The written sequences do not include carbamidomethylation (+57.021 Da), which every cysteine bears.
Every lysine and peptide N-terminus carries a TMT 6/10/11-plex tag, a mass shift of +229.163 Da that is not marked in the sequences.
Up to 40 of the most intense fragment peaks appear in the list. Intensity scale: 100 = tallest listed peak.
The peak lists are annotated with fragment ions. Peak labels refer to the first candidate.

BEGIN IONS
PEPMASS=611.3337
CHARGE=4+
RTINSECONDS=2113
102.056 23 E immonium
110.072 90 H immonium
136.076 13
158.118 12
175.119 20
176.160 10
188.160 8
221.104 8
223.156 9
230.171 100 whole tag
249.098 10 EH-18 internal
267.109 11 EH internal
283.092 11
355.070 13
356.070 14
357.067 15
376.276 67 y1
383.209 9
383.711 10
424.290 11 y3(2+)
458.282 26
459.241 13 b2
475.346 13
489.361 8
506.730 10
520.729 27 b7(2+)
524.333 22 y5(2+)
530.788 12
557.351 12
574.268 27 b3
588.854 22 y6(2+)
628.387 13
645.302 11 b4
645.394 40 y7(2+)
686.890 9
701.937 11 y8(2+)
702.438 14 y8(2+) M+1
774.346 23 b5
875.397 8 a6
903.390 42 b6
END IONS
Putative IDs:
1) NDN[Deamidated]AEEHLLEAENKK 0.95
Modifications: deamidation on N3; Chemical formula: C96[13C]12H175N24[15N]3O36; Monoisotopic mass: 2441.3007 Da; Matched intensity: 69%; Cleavages seen: 11 of 14; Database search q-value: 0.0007; Protein's organism: Mus musculus; Precursor neutral mass: 2441.306 Da

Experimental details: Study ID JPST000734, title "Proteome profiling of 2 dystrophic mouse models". This one is from Mus musculus. The protein sample was treated with trypsin for digestion. Spectra were acquired by HCD fragmentation; the instrument was Q Exactive.